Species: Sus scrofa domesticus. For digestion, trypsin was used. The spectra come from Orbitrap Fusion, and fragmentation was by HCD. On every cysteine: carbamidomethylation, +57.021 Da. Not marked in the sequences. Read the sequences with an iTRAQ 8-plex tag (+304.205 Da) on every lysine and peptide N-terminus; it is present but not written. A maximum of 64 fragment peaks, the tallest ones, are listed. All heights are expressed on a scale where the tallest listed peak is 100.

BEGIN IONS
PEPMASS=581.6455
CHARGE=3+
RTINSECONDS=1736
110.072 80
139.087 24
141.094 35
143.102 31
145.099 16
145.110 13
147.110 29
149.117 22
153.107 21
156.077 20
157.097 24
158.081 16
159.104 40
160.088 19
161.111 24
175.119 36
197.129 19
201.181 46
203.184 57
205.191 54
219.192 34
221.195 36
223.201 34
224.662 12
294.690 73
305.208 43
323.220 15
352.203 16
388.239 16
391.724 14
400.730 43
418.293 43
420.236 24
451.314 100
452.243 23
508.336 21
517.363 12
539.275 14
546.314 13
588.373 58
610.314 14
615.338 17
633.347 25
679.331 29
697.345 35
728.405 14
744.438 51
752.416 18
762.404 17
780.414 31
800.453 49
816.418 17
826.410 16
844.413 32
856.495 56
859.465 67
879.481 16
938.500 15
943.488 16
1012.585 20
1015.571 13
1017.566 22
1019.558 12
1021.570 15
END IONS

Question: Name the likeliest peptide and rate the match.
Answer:
1. M[+15.9949]SASFVPDHK: 99%

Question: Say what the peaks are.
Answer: 110.072 [immonium H], 294.690 [y(2)++], 305.208 [cleaved tag], 352.203 [y(3)++], 391.724 [y(4)-H2O++], 400.730 [y(4)++], 451.314 [y(1)], 452.243 [b(1)], 539.275 [b(2)], 546.314 [b(3)-CH4SO], 588.373 [y(2)], 610.314 [b(3)], 633.347 [b(4)-CH4SO], 679.331 [b(4)-H2O], 697.345 [b(4)], 780.414 [b(5)-CH4SO], 800.453 [y(4)], 816.418 [a(5)], 826.410 [b(5)-H2O], 844.413 [b(5)], 879.481 [b(6)-CH4SO], 943.488 [b(6)]

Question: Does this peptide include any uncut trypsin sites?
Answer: No, none.

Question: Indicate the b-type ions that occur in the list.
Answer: b1, b2, b3, b4, b5 and b6.